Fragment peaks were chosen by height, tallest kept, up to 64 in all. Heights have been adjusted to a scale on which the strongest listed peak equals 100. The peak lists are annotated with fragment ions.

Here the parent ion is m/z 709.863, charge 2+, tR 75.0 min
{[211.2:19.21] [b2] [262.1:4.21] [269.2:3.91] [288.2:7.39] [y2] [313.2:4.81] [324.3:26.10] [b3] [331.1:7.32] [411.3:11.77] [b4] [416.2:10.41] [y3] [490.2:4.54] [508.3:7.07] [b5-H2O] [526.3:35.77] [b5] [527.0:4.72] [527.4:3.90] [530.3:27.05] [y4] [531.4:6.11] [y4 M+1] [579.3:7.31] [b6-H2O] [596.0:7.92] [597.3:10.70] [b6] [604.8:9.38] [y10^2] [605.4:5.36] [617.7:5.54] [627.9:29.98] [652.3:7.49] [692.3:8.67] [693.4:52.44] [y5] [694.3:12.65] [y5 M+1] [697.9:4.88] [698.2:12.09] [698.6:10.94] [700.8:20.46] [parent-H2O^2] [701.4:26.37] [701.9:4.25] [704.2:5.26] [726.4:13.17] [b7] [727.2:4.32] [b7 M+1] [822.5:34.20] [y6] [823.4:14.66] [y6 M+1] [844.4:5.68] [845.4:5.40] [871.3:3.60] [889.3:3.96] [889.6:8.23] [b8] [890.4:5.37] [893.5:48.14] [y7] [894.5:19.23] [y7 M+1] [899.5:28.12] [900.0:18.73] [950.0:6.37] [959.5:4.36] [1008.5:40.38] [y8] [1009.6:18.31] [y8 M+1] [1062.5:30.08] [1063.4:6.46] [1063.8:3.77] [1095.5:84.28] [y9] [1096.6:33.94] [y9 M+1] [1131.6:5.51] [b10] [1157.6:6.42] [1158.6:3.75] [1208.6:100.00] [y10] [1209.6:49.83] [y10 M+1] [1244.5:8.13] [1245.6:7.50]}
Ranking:
- PILSDAEYNQLR	near certain, 99%
Modifications: none
Calculated monoisotopic mass: 1417.7201 Da
Intensity explained: 70%
Bonds covered: 9 of 11
Measured neutral mass: 1417.711 Da

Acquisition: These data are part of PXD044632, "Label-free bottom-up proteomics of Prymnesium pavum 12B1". The sample originates from Prymnesium parvum. Cleavage enzyme: trypsin. For these measurements the instrument was Orbitrap Fusion and fragmentation was done by CID. The fragment scans are low resolution (about ±0.5 m/z).